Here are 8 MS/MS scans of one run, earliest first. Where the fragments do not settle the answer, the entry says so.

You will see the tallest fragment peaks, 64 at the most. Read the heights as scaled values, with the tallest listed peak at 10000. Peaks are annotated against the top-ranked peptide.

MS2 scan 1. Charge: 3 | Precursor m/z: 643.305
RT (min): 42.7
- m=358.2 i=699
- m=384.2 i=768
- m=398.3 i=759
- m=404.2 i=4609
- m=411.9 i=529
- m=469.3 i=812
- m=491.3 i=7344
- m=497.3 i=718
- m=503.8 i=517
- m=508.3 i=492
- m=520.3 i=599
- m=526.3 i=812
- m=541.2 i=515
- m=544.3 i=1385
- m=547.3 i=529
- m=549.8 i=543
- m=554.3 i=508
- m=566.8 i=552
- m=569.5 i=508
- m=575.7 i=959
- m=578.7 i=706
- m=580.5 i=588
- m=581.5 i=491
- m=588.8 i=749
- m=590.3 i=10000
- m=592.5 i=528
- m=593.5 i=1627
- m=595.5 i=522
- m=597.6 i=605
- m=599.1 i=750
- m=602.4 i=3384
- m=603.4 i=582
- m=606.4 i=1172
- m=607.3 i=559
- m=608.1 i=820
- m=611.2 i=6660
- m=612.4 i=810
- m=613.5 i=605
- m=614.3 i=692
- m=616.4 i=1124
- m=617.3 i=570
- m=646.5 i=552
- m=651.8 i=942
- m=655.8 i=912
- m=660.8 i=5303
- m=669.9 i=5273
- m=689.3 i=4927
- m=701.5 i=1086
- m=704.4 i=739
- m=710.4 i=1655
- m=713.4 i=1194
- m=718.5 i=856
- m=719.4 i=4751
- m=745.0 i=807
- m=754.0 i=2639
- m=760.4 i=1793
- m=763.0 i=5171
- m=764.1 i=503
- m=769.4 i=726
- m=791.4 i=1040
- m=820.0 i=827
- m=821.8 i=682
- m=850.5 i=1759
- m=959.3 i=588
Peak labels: {"y6": 590.3, "y5": 491.3, "b16-H2O²⁺": 660.8, "b16²⁺": 669.9, "b18²⁺": 763.0, "y7": 689.3, "b17²⁺": 719.4, "y4": 404.2, "b18-H2O²⁺": 754.0, "y8": 760.4, "b10 or y18²⁺": 850.5, "b17-H2O²⁺": 710.4, "b19²⁺": 791.4, "b20²⁺": 820.0, "b11²⁺": 469.3, "b13²⁺": 541.2}
Sequence: GGGGGGFRGFSSGSAVVSGGS(+27.99)R (85%)
Bonds covered: 9 of 21 | Observed mass: 1926.893 Da | Residues whose order the peaks leave open: G1-S11, S12-G13, S21-R22

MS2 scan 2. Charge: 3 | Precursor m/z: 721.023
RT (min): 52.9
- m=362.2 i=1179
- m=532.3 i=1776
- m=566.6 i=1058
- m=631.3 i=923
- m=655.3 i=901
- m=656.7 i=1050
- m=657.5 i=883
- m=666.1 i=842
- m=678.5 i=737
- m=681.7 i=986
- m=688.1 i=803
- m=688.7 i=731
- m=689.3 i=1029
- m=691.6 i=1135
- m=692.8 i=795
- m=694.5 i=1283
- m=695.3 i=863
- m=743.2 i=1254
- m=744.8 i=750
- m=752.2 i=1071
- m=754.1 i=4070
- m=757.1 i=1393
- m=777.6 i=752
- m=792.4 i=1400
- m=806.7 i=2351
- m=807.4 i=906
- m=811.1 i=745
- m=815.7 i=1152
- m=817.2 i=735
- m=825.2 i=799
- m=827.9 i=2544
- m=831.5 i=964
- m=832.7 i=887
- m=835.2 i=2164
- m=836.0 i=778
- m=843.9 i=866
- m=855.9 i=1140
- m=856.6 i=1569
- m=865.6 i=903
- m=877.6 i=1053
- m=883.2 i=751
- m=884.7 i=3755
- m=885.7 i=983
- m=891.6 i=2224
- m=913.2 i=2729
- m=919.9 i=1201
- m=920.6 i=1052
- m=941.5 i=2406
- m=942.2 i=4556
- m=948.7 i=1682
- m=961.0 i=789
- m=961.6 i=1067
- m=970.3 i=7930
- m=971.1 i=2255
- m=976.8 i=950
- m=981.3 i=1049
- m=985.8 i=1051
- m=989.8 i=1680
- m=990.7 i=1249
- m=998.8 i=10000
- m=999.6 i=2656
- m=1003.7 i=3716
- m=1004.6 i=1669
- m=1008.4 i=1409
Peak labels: {"y24²⁺": 998.8, "y23²⁺": 970.3, "y17²⁺": 754.1, "y20²⁺": 884.7, "y21²⁺": 913.2, "y22²⁺": 941.5, "y6": 532.3, "y4": 362.2, "b19²⁺": 815.7, "y19²⁺": 855.9, "y12²⁺": 566.6, "y9": 831.5, "y7": 631.3, "b8": 655.3, "b20²⁺": 843.9, "b16²⁺ or y24³⁺": 666.1, "y23-H2O²⁺": 961.0, "b12": 883.2}
Sequence: (+27.99)-HGGGGGGFGGGGFGSRSLVGLGGTK (80%)
Observed mass: 2160.047 Da

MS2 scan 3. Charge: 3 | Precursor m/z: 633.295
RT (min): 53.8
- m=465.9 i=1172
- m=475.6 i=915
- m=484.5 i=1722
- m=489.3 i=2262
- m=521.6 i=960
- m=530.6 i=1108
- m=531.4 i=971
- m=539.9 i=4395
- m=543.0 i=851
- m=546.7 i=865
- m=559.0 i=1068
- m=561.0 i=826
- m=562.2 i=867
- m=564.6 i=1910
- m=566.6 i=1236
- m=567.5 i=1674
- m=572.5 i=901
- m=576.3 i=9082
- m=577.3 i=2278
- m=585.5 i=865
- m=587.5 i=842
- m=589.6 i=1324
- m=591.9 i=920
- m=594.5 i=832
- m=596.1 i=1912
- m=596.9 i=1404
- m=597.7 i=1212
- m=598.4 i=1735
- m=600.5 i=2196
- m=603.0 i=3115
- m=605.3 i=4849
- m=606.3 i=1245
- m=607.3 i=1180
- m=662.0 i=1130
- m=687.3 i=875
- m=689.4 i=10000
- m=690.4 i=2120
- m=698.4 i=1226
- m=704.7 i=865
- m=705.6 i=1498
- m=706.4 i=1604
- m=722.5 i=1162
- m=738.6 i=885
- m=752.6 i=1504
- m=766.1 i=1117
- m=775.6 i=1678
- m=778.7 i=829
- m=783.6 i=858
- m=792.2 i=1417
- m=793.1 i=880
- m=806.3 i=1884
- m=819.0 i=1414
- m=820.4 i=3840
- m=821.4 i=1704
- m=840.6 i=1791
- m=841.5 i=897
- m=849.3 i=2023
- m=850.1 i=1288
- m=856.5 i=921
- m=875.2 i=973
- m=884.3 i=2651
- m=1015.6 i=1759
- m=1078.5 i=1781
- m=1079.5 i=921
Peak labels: {"y6": 689.4, "y5": 576.3, "b10²⁺": 605.3, "b9²⁺": 539.9, "y7": 820.4, "y15²⁺": 884.3, "y5+i": 577.3, "y4": 489.3, "y6+i": 690.4, "y14²⁺": 840.6, "b9": 1078.5, "b6": 706.4, "b12²⁺": 705.6, "b14²⁺": 819.0, "b11²⁺": 662.0, "b9+i": 1079.5}
Sequence: MSMKEVDEQMLSVQS(+27.99)K (85%)
Bonds covered: 8 of 15 | Observed mass: 1896.863 Da | Residues whose order the peaks leave open: M3-V6, D7-Q9, V13-Q14, S15-K16

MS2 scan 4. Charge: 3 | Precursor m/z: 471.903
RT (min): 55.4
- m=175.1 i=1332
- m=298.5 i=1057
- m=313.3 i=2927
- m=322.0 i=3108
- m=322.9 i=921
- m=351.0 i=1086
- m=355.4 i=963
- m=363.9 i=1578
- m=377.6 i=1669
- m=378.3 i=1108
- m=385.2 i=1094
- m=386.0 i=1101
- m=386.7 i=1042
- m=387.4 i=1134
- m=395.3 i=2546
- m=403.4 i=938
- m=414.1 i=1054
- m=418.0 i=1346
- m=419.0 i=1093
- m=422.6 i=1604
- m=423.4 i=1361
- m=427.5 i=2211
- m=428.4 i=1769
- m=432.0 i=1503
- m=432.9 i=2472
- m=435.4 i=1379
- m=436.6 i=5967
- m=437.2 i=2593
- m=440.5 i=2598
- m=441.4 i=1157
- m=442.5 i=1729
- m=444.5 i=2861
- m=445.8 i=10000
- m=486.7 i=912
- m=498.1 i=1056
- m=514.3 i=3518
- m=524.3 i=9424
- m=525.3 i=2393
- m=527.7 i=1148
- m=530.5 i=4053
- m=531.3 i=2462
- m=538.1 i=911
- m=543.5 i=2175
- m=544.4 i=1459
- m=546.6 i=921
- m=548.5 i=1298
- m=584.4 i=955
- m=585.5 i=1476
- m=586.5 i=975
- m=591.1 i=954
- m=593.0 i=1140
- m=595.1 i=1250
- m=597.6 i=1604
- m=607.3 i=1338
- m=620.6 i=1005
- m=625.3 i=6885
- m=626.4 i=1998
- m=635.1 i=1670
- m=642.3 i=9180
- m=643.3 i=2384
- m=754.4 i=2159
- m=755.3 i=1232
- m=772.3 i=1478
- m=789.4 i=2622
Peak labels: {"b7²⁺": 445.8, "y4": 524.3, "b5": 642.3, "y5": 625.3, "b4": 514.3, "b5²⁺": 322.0, "b6": 789.4, "b6²⁺": 395.3, "y4+i": 525.3, "b5+i": 643.3, "y5+i": 626.4, "y6": 772.3, "y1": 175.1, "b3": 385.2, "b10²⁺": 620.6}
Sequence: (+27.99)-RISEQFTAMFR (55%) or RIS(+27.99)EQFTAMFR (30%)
Too few site-determining ions to place the modification firmly.
Observed mass: 1412.687 Da

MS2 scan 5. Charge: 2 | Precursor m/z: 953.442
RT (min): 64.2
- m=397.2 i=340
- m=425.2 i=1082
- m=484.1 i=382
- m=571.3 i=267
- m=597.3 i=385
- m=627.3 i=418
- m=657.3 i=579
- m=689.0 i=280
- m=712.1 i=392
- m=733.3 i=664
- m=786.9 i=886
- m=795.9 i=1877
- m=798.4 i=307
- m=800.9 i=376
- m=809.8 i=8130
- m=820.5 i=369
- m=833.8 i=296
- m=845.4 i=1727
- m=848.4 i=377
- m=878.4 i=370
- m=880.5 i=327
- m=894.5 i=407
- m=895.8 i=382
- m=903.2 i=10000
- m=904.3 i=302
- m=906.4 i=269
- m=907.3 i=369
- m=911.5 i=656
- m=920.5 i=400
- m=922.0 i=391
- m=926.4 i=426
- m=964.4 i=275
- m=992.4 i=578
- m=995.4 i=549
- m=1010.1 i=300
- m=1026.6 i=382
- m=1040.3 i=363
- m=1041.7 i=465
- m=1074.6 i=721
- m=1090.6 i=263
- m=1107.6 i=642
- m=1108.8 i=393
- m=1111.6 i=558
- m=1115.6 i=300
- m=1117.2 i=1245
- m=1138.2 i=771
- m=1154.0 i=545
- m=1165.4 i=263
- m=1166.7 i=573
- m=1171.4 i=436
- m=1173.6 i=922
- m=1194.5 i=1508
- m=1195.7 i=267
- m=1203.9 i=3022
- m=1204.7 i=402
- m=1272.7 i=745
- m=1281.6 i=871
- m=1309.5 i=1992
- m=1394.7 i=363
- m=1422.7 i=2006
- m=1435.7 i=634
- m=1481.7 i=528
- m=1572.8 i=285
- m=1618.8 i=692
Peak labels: {"y14²⁺": 809.8, "y12": 1422.7, "y11": 1309.5, "y15²⁺": 845.4, "y10": 1194.5, "y3": 425.2, "y14": 1618.8, "y9": 1107.6, "y8": 992.4, "b14": 1481.7, "y9+i": 1108.8, "b6": 597.3, "b5": 484.1, "y6": 848.4, "y10+i": 1195.7}
Sequence: DTAPVLDSDGSYFIYS(+27.99)K (80%) or DTAPVLDSDGS(+27.99)YFIYSK (5%)
Too few site-determining ions to place the modification firmly.
Observed mass: 1904.869 Da

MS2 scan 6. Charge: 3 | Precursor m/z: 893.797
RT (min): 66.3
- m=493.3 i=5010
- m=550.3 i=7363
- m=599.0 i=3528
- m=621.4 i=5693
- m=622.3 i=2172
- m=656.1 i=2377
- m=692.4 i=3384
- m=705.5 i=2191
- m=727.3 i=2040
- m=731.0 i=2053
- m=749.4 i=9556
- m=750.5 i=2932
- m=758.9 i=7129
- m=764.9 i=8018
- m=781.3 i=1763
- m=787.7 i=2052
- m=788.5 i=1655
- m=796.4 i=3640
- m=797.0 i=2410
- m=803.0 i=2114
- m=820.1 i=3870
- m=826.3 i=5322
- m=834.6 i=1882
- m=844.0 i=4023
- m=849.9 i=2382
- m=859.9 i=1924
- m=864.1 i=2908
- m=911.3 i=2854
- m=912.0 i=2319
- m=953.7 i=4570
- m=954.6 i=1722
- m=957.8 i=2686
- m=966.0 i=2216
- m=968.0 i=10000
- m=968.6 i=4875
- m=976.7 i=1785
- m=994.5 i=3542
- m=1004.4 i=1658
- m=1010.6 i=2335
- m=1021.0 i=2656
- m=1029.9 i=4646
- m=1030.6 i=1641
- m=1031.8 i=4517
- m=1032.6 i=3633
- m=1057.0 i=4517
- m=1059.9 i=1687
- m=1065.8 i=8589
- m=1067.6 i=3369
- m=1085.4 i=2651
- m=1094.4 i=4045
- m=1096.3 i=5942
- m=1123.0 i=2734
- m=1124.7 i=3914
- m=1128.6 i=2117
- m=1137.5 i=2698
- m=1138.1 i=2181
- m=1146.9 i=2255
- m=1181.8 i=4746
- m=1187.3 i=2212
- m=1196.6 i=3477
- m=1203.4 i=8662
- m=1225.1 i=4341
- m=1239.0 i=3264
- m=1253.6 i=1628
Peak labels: {"y9": 749.4, "b25²⁺": 1065.8, "y6": 550.3, "y7": 621.4, "y5": 493.3, "b24²⁺": 1029.9, "y11": 953.7, "b29²⁺": 1225.1, "b26²⁺": 1094.4, "y14": 1124.7, "y20²⁺": 820.1, "b23²⁺": 994.5, "b28²⁺": 1196.6, "y8": 692.4, "y13": 1067.6, "y9+i": 750.5, "b20²⁺": 864.1, "b27²⁺": 1123.0, "y12": 1010.6, "b22²⁺": 966.0, "b28-H2O²⁺": 1187.3, "b15-H2O²⁺": 705.5, "y7+i": 622.3, "b12": 1128.6, "y11+i": 954.6, "b30²⁺": 1253.6}
Sequence: SLVGLGGTKS(+27.99)ISISVAGGGGGFGAAGGFGGR (25%) or S(+27.99)LVGLGGTKSISISVAGGGGGFGAAGGFGGR (20%) or SLVGLGGT(+27.99)KSISISVAGGGGGFGAAGGFGGR (15%) or SLVGLGGTKSIS(+27.99)ISVAGGGGGFGAAGGFGGR (10%)
Too few site-determining ions to place the modification firmly.
Observed mass: 2678.369 Da

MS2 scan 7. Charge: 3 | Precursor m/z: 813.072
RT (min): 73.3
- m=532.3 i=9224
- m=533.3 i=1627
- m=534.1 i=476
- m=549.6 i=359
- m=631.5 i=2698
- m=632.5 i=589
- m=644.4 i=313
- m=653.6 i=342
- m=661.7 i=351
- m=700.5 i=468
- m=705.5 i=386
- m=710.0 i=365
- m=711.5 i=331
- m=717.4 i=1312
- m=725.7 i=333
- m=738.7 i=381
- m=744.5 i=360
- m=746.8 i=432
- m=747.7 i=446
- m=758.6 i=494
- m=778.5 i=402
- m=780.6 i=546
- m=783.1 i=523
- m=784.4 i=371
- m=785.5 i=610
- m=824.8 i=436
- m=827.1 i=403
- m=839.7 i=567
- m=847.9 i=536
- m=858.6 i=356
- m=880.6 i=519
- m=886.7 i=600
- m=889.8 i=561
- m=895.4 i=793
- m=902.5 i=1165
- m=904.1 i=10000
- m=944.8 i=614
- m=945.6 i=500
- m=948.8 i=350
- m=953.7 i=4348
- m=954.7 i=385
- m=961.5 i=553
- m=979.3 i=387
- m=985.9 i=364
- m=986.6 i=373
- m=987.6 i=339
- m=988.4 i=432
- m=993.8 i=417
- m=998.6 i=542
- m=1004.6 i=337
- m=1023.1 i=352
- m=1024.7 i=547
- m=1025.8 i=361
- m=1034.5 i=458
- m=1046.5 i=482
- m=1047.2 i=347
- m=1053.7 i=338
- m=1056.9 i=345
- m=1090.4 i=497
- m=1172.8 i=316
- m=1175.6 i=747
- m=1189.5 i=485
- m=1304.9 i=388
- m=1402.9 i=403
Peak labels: {"b16²⁺": 904.1, "y4": 532.3, "b17²⁺": 953.7, "y5": 631.5, "y4+i": 533.3, "b7": 717.4, "b11": 1175.6, "y5+i": 632.5, "y6": 744.5, "y7": 858.6}
Sequence: FDGALNVDLTEFQT(+27.99)NLVPYPR (40%)
Observed mass: 2436.194 Da

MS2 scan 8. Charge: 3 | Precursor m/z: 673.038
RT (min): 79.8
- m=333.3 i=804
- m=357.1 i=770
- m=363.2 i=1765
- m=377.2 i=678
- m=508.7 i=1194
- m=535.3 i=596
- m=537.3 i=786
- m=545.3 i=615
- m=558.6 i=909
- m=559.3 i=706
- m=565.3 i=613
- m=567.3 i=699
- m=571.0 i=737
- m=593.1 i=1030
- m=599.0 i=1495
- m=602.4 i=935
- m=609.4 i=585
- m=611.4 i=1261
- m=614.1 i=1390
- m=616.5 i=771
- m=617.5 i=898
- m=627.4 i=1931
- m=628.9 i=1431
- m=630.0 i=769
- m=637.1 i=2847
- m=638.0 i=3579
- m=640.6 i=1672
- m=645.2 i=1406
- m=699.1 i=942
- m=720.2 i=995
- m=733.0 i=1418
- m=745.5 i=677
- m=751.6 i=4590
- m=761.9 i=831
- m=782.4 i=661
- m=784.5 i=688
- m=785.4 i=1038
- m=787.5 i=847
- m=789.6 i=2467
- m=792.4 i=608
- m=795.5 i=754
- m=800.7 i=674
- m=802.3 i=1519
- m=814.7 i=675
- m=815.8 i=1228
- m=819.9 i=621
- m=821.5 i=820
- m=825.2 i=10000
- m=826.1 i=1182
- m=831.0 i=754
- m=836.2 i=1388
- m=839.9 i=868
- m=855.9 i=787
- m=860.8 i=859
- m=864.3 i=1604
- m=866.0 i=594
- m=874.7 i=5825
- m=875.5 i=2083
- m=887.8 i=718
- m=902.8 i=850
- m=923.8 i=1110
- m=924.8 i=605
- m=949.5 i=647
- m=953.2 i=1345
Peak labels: {"y14²⁺": 825.2, "y15²⁺": 874.7, "y13²⁺": 751.6, "y11²⁺": 638.0, "b11²⁺ or y9²⁺": 558.6, "b8-H2O": 782.4, "y10²⁺": 609.4}
Sequence: IGVVFNIGTVDIS(+27.99)IKEER (80%) or IGVVFNIGT(+27.99)VDISIKEER (5%)
Too few site-determining ions to place the modification firmly.
Observed mass: 2016.092 Da

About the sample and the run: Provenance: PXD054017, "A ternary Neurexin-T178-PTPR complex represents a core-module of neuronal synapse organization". The study's record names Mus musculus and Rattus norvegicus. Experimental condition: material: brain membrane fraction; treatment: affinity purification with anti-NRX3; method: Orbitrap Elite, CID top10. Protease used: trypsin. Expect fragment mass errors of up to 0.5 m/z.